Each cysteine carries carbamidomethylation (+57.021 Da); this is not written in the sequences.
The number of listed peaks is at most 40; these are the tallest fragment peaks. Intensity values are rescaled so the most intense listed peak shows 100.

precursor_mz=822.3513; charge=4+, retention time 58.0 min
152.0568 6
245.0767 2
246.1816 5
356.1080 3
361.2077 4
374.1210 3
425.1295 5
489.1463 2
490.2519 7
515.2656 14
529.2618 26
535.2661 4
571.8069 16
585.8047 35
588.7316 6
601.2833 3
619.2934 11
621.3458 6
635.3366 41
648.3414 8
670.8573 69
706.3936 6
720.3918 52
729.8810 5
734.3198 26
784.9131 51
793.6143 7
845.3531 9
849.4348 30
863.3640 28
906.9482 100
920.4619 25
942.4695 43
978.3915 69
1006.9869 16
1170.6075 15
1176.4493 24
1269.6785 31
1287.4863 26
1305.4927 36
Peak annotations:
  246.1816 y2
  361.2077 y3
  490.2519 y4
  619.2934 y5
  734.3198 y6
  863.3640 y7
  978.3915 y8
  535.2661 b6
  648.3414 b7
  920.4619 b10
  529.2618 b11 2+
  1170.6075 b12
  585.8047 b12 2+
  1269.6785 b13
  635.3366 b13 2+
  670.8573 b14 2+
  720.3918 b15 2+
  784.9131 b16 2+
  849.4348 b17 2+
  906.9482 b18 2+
  942.4695 b19 2+
  1006.9869 b20 2+
  601.2833 y5-H2O
  845.3531 y7-H2O
  1176.4493 y10-H3PO4
  588.7316 y10-H3PO4 2+
  1305.4927 y11-H3PO4
  245.0767 internal ED
  356.1080 internal EED-H2O
  374.1210 internal EED
  489.1463 internal EDED
Likeliest peptide: GSGPVHISGQHLVAVEEDAES[+79.9663]EDEDEEDVK
Assignment confidence: almost certain
Modified residues: phosphorylation on S21; Molecular formula: C132H205N36O60P; Calculated monoisotopic mass: 3285.3834 Da; Precursor error: -2.2 ppm; Bonds covered: 20 of 29; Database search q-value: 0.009; Protein match: Nucleophosmin (Npm1, Q61937); Position in protein: 105-134

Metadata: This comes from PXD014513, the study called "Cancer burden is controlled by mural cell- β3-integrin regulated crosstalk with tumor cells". In terms of species, the sample is from Mus musculus. Lysis in 8 M urea, dilution to 2 M with HEPES, trypsin digestion, Oasis-HLB desalting, TiO2 phosphopeptide enrichment; LC-MS/MS on Q Exactive Plus. The sample was digested using trypsin. Instrument: Q Exactive Plus.